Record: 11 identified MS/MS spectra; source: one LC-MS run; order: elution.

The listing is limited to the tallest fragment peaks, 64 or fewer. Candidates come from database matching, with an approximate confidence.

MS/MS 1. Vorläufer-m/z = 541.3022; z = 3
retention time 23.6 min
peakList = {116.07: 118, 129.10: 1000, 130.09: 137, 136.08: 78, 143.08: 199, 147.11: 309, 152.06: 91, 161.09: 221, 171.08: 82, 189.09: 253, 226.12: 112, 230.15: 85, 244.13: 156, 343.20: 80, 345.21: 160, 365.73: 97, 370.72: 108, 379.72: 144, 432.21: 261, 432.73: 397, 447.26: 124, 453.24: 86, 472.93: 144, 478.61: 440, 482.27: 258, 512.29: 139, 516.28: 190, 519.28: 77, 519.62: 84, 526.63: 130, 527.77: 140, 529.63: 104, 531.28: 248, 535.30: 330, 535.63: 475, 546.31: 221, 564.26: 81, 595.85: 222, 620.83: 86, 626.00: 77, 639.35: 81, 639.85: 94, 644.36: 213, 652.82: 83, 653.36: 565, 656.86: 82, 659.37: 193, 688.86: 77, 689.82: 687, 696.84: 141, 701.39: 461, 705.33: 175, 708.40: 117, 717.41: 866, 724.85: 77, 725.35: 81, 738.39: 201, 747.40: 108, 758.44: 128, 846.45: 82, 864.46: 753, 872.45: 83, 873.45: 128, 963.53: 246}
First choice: STKDVKVYGKGNPTK (confidence 99%)
Labelled peaks: y2-NH3 2+ (116.07) | y1-H2O (129.10) | y1-NH3 (130.09) | imm(Y) (136.08) | y1 (147.11) | a2 (161.09) | b2-H2O (171.08) | b2 (189.09) | y2-H2O (230.15) | int. KD (244.13) | int. KDV (343.20) | y3 (345.21) | b7-H2O 2+ (370.72) | b7 2+ (379.72) | b4 (432.21) | y8 2+ (432.73) | y13 3+ (478.61) | y9 2+ (482.27) | y14 3+ (512.29) | y5 (516.28) | b5 (531.28) | precursor-H2O 3+ (535.30) | precursor-H2O 3+ isotope (535.63) | y10 2+ (546.31) | y11 2+ (595.85) | b12 2+ (639.35) | b12 2+ isotope (639.85) | y12 2+ (653.36) | b6 (659.37) | y7 (701.39) | y13-H2O 2+ (708.40) | y13 2+ (717.41) | b14 2+ (738.39) | b7 (758.44) | y8-H2O (846.45) | y8 (864.46) | y9 (963.53)

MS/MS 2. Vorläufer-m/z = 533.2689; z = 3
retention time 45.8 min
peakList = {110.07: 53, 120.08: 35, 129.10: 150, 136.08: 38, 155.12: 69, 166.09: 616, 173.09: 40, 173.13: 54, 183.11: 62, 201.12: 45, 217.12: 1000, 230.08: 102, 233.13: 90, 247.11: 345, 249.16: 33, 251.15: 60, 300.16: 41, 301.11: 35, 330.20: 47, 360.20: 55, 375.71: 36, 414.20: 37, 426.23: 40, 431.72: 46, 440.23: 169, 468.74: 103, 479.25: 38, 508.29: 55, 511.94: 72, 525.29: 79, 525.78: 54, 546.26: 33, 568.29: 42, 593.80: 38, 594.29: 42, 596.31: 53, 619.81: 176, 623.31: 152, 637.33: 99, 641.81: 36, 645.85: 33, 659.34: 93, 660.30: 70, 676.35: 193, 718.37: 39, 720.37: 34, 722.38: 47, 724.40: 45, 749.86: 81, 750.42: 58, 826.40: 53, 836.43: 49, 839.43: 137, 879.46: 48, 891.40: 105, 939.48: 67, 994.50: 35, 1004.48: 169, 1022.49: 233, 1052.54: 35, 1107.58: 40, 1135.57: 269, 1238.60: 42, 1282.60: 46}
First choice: VM[+15.9949]IGENVDEKHLPT (confidence 98%)
Labelled peaks: imm(H) (110.07) | b2-CH4SO (183.11) | y2 (217.12) | b2 (247.11) | int. IGE (300.16) | int. GEN (301.11) | y3 (330.20) | b3 (360.20) | int. IGEN (414.20) | int. EKHL (508.29) | precursor-CH4SO 3+ (511.94) | b5 (546.26) | b6-CH4SO (596.31) | y11 2+ (619.81) | b6 (660.30) | y12 2+ (676.35) | y6 (724.40) | y13 2+ (749.86) | y7 (839.43) | y9 (1052.54) | y11 (1238.60)

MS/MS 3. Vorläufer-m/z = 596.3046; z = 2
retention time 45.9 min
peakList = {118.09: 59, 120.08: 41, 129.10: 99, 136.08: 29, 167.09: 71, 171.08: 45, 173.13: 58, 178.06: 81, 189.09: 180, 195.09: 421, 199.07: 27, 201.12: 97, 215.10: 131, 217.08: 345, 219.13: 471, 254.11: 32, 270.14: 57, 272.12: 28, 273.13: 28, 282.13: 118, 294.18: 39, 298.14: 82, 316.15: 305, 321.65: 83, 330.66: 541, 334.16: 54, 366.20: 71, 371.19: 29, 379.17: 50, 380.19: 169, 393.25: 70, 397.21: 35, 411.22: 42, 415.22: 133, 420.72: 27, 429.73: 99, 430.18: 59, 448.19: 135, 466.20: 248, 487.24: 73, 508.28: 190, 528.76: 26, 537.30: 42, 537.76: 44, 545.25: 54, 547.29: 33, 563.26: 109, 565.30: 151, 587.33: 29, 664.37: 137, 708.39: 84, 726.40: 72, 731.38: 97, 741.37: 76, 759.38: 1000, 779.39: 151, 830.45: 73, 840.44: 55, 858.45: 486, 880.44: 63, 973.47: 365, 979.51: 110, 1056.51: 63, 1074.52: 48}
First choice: GHPSSPPVVDTV (confidence 99%)
Labelled peaks: y1 (118.09) | a2 (167.09) | int. DT-CO (189.09) | b2 (195.09) | int. DT-H2O (199.07) | y2-H2O (201.12) | int. VD (215.10) | int. DT (217.08) | y2 (219.13) | int. PSS-H2O (254.11) | int. PSS (272.12) | b6-H2O 2+ (273.13) | b6 2+ (282.13) | int. PPV (294.18) | y3-H2O (316.15) | b7-H2O 2+ (321.65) | b7 2+ (330.66) | y3 (334.16) | b8-H2O 2+ (371.19) | b4 (379.17) | b8 2+ (380.19) | int. PPVV (393.25) | int. PVVD (411.22) | y4-H2O (415.22) | b9-H2O 2+ (420.72) | b9 2+ (429.73) | b5-H2O (448.19) | b5 (466.20) | b10 2+ (487.24) | int. PPVVD (508.28) | b11-H2O 2+ (528.76) | b11 2+ (537.76) | b6-H2O (545.25) | b6 (563.26) | int. PSSPPV (565.30) | y7-H2O (708.39) | y7 (726.40) | a8 (731.38) | b8-H2O (741.37) | b8 (759.38) | a9 (830.45) | b9-H2O (840.44) | b9 (858.45) | b10 (973.47) | y10-H2O (979.51) | b11-H2O (1056.51) | b11 (1074.52)

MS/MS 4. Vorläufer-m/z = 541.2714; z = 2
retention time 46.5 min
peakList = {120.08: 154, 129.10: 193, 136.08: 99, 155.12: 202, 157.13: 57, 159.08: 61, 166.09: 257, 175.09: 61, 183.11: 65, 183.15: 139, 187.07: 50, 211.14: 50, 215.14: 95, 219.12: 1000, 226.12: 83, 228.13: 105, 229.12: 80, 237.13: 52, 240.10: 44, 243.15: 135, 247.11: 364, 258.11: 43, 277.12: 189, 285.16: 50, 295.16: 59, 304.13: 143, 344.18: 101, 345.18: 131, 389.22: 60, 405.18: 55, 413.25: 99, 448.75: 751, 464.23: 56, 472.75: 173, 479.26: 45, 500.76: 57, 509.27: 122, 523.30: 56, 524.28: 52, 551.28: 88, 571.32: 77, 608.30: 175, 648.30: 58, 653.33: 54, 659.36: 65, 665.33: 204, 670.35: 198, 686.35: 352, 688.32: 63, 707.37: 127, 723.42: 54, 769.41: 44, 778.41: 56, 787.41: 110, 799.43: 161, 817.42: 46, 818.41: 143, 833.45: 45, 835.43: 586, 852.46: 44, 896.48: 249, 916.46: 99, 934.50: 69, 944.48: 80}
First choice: M[+15.9949]VGINKQEF (confidence 99%)
Labelled peaks: imm(F) (120.08) | y1 (166.09) | b2-CH4SO (183.11) | a2 (219.12) | int. IN (228.13) | int. QE-H2O (240.10) | int. NK (243.15) | b2 (247.11) | int. QE (258.11) | y2-H2O (277.12) | int. GIN (285.16) | b3 (304.13) | y3-H2O (405.18) | int. GINK (413.25) | precursor-CH4SO 2+ (509.27) | y4 (551.28) | y5-NH3 (648.30) | b6 (659.36) | y5 (665.33) | b7-CH4SO (723.42) | y6 (778.41) | b7 (787.41) | y7-H2O (817.42) | y7-NH3 (818.41) | y7 (835.43) | b8-CH4SO (852.46) | b8 (916.46) | y8 (934.50)

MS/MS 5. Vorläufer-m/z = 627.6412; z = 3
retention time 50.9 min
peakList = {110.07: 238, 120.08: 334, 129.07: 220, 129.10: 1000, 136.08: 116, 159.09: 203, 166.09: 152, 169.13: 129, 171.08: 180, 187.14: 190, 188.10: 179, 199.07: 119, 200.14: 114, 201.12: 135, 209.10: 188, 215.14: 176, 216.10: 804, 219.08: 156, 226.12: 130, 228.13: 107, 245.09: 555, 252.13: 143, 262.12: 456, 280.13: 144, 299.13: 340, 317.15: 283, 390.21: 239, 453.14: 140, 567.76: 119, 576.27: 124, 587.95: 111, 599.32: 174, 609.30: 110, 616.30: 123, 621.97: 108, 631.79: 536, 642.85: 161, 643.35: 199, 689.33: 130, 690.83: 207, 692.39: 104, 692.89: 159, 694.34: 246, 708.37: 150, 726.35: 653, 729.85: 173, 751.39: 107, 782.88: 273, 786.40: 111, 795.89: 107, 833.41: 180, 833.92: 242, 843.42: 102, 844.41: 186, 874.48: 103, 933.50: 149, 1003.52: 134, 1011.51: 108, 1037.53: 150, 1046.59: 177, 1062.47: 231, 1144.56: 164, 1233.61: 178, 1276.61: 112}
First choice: TNTLAM[+15.9949]TEEEKNIKWG (confidence 99%)
Labelled peaks: imm(W) (159.09) | a2 (188.10) | b2-NH3 (199.07) | b2 (216.10) | y2 (262.12) | b3-H2O (299.13) | b3 (317.15) | y3 (390.21) | y11 2+ (690.83) | y12-CH4SO 2+ (694.34) | y12 2+ (726.35) | y13 2+ (782.88) | y14 2+ (833.41) | y14 2+ isotope (833.92) | y7 (874.48) | y8 (1003.52) | y10 (1233.61)

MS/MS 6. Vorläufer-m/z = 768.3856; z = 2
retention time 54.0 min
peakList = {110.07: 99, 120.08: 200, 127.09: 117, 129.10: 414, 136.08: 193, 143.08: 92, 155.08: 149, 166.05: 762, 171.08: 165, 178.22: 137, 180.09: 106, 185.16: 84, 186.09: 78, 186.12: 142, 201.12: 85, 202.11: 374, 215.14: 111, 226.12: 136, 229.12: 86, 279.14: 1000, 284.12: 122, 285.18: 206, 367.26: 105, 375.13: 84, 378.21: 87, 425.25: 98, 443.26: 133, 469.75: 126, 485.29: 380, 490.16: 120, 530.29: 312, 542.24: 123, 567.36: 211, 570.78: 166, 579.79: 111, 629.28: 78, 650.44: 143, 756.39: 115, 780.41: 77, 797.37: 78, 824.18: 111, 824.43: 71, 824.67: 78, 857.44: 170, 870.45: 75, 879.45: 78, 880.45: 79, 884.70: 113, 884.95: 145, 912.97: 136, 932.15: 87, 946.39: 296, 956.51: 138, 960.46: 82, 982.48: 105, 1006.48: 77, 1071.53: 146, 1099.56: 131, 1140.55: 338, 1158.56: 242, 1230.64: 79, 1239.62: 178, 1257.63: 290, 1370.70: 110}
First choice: SAGKVSPETVDSVIM[+15.9949] (confidence 99%)
Labelled peaks: y1 (166.05) | int. GK (186.12) | int. TV (201.12) | y2-CH4SO (215.14) | y2 (279.14) | y3 (378.21) | b5-H2O (425.25) | b5 (443.26) | b10-H2O 2+ (469.75) | b6 (530.29) | int. PETVD (542.24) | b12-H2O 2+ (570.78) | b12 2+ (579.79) | int. PETVDS (629.28) | b8 (756.39) | b9 (857.44) | b10 (956.51) | y9 (1006.48) | b11 (1071.53) | b12-H2O (1140.55) | b12 (1158.56) | b13-H2O (1239.62) | b13 (1257.63) | b14 (1370.70)

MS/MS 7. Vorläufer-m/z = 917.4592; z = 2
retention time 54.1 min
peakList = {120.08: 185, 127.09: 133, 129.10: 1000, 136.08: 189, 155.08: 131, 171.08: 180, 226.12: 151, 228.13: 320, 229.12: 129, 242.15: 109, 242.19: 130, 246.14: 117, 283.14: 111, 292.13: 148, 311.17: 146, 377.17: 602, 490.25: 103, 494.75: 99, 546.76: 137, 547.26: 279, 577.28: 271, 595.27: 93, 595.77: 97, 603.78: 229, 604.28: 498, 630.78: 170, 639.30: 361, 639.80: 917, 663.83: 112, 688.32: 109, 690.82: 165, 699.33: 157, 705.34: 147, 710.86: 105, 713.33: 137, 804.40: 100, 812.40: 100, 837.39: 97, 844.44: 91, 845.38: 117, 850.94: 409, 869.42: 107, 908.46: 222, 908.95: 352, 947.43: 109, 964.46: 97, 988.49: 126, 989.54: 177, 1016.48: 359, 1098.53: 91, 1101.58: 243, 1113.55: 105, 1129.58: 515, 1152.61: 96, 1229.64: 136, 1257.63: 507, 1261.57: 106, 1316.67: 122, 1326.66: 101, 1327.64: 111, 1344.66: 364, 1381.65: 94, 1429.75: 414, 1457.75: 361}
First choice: LNADQRNGFIQSLKDD (confidence 99%)
Labelled peaks: imm(F) (120.08) | b2 (228.13) | y3 (377.17) | y4 (490.25) | y5 (577.28) | b12-H2O 2+ (663.83) | y6-NH3 (688.32) | y6 (705.34) | y12 2+ (710.86) | b7 (812.40) | b15 2+ (850.94) | b8 (869.42) | precursor-H2O 2+ (908.46) | precursor-NH3 2+ (908.95) | a9 (988.49) | b9 (1016.48) | a10 (1101.58) | b10 (1129.58) | a11 (1229.64) | b11 (1257.63) | a12 (1316.67) | b12-H2O (1326.66) | b12-NH3 (1327.64) | b12 (1344.66) | a13 (1429.75) | b13 (1457.75)

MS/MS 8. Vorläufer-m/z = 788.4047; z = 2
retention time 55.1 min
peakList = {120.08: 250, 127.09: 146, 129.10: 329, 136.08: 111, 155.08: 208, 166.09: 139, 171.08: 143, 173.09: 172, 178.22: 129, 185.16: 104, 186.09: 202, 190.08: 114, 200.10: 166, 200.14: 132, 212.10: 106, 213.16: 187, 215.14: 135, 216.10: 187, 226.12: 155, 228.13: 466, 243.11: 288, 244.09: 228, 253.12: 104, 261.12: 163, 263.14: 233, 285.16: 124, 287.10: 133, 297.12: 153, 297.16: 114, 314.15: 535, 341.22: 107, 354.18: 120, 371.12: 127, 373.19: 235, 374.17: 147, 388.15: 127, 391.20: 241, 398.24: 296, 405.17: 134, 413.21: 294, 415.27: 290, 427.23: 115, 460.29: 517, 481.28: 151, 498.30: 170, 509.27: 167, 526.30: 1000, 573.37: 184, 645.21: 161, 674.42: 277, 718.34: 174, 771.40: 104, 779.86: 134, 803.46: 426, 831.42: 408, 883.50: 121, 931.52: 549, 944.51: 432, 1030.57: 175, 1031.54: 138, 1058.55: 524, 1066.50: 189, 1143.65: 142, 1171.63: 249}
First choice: KSSQSEALLNITNNG (confidence 90%)
Labelled peaks: y2 (190.08) | b3-H2O (285.16) | y3-NH3 (287.10) | y4-NH3 (388.15) | y4 (405.17) | b4-H2O (413.21) | b7 (718.34) | b8 (831.42) | b9 (944.51) | b10 (1058.55) | b11 (1171.63)

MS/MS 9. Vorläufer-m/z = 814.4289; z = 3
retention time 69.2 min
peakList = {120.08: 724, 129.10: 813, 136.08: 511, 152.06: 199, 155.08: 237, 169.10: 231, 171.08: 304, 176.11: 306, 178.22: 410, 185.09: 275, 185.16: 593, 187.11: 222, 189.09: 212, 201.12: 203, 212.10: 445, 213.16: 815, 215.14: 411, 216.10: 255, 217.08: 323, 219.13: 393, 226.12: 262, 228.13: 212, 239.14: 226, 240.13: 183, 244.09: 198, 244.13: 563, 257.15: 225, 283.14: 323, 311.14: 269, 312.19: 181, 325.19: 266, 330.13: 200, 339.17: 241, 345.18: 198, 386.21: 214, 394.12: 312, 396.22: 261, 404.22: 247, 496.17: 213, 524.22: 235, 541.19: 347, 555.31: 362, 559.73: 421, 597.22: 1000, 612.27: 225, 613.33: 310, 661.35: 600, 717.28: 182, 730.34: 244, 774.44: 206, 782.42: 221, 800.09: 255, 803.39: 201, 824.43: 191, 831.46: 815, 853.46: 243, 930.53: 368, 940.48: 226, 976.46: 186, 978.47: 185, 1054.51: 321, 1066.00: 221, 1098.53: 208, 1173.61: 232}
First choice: VLMNPNIASVQTNEVGLKQADTV (confidence 90%)
Labelled peaks: a2 (185.16) | y2-H2O (201.12) | b2 (213.16) | y2 (219.13) | int. PNI (325.19) | int. PNIA (396.22) | y6 (661.35) | y7 (774.44) | b7 (782.42) | y8 (831.46) | b8 (853.46) | y9 (930.53) | b9 (940.48) | y11 (1173.61)

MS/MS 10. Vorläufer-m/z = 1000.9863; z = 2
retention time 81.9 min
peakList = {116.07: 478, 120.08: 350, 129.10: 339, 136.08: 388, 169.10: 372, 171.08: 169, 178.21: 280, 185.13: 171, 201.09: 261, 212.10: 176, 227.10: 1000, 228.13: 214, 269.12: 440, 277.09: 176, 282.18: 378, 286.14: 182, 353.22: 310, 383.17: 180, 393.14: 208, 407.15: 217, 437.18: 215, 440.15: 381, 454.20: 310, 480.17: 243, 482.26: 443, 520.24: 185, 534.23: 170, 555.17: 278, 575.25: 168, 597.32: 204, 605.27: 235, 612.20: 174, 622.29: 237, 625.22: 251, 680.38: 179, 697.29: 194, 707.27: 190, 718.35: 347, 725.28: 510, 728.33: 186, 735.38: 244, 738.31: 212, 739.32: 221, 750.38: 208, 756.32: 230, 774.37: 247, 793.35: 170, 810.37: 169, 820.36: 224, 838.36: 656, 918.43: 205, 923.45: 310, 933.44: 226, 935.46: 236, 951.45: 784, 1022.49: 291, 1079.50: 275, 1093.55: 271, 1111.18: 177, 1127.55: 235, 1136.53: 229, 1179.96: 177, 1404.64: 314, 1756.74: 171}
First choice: M[+15.9949]EYDGILIAGGPGNPALAEP (confidence 99%)
Labelled peaks: y1 (116.07) | imm(Y) (136.08) | int. PA (169.10) | int. IA (185.13) | int. AE (201.09) | int. NP (212.10) | y2-H2O (227.10) | int. PGN (269.12) | b2 (277.09) | int. PAL (282.18) | int. DGI (286.14) | int. PALA (353.22) | b3 (440.15) | y5-H2O (482.26) | b4 (555.17) | y6 (597.32) | b5 (612.20) | a6 (697.29) | b6-H2O (707.27) | b6 (725.28) | y8-H2O (750.38) | b7-CH4SO (774.37) | a7 (810.37) | b7-H2O (820.36) | b7 (838.36) | a8 (923.45) | b8-H2O (933.44) | b8 (951.45) | b9 (1022.49) | b10 (1079.50) | b11 (1136.53) | b14 (1404.64)

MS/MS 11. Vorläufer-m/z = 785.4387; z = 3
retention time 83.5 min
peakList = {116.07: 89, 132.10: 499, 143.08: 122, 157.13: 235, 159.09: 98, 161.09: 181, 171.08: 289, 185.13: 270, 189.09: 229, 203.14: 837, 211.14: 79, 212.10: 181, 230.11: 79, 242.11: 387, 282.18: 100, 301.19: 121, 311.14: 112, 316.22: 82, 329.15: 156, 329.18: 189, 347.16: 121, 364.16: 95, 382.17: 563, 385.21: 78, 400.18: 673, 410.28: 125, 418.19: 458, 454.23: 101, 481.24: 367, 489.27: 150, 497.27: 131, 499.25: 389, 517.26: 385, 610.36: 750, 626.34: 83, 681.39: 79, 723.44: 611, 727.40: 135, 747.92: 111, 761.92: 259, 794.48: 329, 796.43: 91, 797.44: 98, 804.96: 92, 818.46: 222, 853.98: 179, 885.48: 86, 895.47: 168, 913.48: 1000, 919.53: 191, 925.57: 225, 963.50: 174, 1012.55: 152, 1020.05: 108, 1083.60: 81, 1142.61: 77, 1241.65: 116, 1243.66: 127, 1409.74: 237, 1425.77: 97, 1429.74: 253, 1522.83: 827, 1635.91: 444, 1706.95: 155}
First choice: STASAVPLAKTDTWPKDVGILAL (confidence 99%)
Labelled peaks: y1 (132.10) | imm(W) (159.09) | a2 (161.09) | b2-H2O (171.08) | y2-H2O (185.13) | b2 (189.09) | y2 (203.14) | int. ASA-H2O (212.10) | int. ASA (230.11) | b3-H2O (242.11) | int. PLA (282.18) | int. AKT (301.19) | y3 (316.22) | b4-H2O (329.15) | int. ASAV (329.18) | b4 (347.16) | int. DVGI (385.21) | b5-H2O (400.18) | int. PLAK (410.28) | b5 (418.19) | a6 (489.27) | int. PKDVG (497.27) | b6-H2O (499.25) | b6 (517.26) | int. PKDVGI (610.36) | b8 (727.40) | y17 2+ (919.53) | y9 (925.57) | b19 2+ (963.50) | b20 2+ (1020.05) | y21 2+ (1083.60) | b12 (1142.61) | b13 (1243.66) | b14 (1429.74)

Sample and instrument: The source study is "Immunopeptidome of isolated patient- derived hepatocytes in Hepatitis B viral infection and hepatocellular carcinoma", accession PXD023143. The sample analysed here came from Homo sapiens. Experimental condition: extract: HLA-I bound peptides (immunoprecipitation). Proteolytic digestion was not part of the sample preparation. Recorded with HCD fragmentation (instrument: Orbitrap Fusion Lumos).